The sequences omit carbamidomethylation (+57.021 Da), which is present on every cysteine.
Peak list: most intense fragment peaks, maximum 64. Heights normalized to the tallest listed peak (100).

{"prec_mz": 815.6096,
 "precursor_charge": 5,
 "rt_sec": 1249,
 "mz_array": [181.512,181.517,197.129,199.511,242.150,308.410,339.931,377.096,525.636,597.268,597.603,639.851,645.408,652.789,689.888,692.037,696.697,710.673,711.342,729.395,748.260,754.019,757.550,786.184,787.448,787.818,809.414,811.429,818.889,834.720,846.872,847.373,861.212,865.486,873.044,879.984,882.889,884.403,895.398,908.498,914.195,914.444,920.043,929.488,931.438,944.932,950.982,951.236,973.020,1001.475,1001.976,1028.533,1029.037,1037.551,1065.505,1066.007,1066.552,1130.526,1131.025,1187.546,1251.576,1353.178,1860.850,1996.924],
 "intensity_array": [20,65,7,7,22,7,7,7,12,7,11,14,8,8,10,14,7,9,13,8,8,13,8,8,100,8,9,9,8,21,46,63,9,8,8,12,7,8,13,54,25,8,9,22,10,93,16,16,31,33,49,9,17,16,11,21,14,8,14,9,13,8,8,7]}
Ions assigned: [(929.488, "y9"), (1066.552, "y10 +H"), (639.851, "y12^2 +LV"), (787.448, "y15^2 +PVV"), (879.984, "y17^2 +GQ"), (908.498, "y18^2 +G"), (973.020, "y19^2 +E"), (729.395, "y21^3 +LQ"), (846.872, "b16^2"), (895.398, "b17^2 +P"), (597.268, "b17^3"), (944.932, "b18^2 +V"), (1001.475, "b19^2 +L"), (1065.505, "b20^2 +Q"), (710.673, "b20^3"), (865.486, "y9-CH4SO"), (1028.533, "y20-NH3^2"), (197.129, "internal-PV"), (242.150, "internal-LQ"), (645.408, "internal-PVVLVH"), (597.603, "b17^3 13C"), (847.373, "b16^2 13C"), (1001.976, "b19^2 13C"), (1029.037, "y20-NH3^2 13C"), (1066.007, "b20^2 13C")]
Call: TTDAPHGEGPWRGSQDPVLQEGGQPVVLVHPLAM[Oxidation]ATGPR
Est. probability: 0.90
Monoisotopic mass: 4073.0177 Da | Bonds covered: 11 of 38 | Measured neutral mass: 4073.012 Da | Order taken from the database: T1-D16, G23-Q24, P25-V27, L28-V29, P31-R39

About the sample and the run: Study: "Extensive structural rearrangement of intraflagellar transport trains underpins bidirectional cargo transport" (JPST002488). Species of origin: Chlamydomonas reinhardtii. Conditions of this sample: strain: CC-4422 (dhc1b-3, mt+); genotype: dhc1b-3 temperature-sensitive dynein-2 heavy chain mutant; material: cilia; treatment: 34 °C for 10 hours, in situ DSSO cross-linking; medium: Tris-acetate-phosphate (TAP); extract: DSSO cross-linked peptides, size exclusion chromatography fraction; fraction: SEC B2. The proteins had been digested by trypsin. Measurements were performed with Orbitrap Eclipse as the instrument.